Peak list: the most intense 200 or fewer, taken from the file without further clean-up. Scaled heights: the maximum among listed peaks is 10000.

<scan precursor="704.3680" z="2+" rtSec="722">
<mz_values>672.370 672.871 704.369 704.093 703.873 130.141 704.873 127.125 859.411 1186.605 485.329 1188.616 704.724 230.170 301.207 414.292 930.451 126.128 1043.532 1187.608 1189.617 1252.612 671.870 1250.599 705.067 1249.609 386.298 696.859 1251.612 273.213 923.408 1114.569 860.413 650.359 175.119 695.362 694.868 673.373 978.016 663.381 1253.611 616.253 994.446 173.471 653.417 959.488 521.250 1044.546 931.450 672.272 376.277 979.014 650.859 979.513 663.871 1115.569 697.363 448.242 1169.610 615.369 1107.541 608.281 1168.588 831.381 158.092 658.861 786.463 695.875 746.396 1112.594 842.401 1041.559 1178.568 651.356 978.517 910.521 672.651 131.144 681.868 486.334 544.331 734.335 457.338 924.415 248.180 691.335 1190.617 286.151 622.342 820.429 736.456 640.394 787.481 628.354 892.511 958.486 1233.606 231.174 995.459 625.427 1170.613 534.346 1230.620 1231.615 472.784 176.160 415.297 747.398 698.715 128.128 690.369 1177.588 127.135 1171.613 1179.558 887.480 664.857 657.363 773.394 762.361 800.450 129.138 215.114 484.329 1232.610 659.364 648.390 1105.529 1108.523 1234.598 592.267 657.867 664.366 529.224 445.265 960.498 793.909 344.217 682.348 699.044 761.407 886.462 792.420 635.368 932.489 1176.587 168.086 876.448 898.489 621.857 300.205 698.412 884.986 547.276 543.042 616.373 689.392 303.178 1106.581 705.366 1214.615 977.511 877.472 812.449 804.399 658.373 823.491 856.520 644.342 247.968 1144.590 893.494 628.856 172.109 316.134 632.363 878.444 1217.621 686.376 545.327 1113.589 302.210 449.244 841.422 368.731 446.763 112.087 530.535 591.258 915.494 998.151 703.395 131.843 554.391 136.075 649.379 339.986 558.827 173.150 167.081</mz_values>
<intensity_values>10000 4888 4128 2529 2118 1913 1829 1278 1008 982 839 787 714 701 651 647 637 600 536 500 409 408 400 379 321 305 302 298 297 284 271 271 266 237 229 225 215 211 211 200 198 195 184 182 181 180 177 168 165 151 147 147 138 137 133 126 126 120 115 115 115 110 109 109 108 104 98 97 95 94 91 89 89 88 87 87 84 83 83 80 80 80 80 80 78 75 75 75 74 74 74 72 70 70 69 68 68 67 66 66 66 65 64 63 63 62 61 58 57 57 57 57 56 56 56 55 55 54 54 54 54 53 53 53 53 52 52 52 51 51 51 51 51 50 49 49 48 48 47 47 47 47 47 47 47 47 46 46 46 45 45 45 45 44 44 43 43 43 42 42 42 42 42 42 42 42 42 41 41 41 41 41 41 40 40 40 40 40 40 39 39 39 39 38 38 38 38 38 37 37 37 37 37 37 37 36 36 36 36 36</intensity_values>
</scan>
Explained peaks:
175.119: y1
303.178: y3
521.250: y5
608.281: y6
923.408: y9
994.446: y10
301.207: b1
414.292: b2
485.329: b3
653.417: b5
800.450: b6
887.480: b7
1176.587: b10
158.092: y1-NH3
215.114: y2-NH3
286.151: y3-NH3
591.258: y6-NH3
762.361: y8-CH4SO
859.411: y9-CH4SO
930.451: y10-CH4SO
1043.532: y11-CH4SO
736.456: b6-CH4SO
823.491: b7-CH4SO
910.521: b8-CH4SO
1041.559: b9-CH4SO
1112.594: b10-CH4SO
273.213: a1
386.298: a2
457.338: a3
625.427: a5
672.370: precursor-CH4SO^2
695.362: precursor-H2O^2
704.369: precursor^2
112.087: immonium R-NH3
230.170: tag ion
126.128: reporter
127.125: reporter
127.135: reporter
128.128: reporter
129.138: reporter
130.141: reporter
131.144: reporter
231.174: tag ion M+1
302.210: b1 M+1
415.297: b2 M+1
486.334: b3 M+1
672.871: precursor-CH4SO^2 M+1
673.373: precursor-CH4SO^2 M+2
704.873: precursor^2 M+1
860.413: y9-CH4SO M+1
924.415: y9 M+1
931.450: y10-CH4SO M+1
1113.589: b10-CH4SO M+1
1177.588: b10 M+1
Candidate sequences:
* [+229.1629]-AIAPAM[+15.9949]SSMAGR, 0.98
PTMs: a TMT 6/10/11-plex tag on the N-terminus and oxidation on M6; Molecular formula: C55[13C]4H103N16[15N]O18S2; Matched intensity: 63%; Cleavages seen: 9 of 11; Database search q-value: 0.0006; Order not fixed by the main ion series: P4-A5, S8-M9

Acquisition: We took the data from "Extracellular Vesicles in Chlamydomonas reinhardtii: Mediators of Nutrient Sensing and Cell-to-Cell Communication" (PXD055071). The sample under study is from Chlamydomonas reinhardtii. The enzyme used for digestion was trypsin. Spectra were acquired by HCD fragmentation; the instrument was Orbitrap Fusion.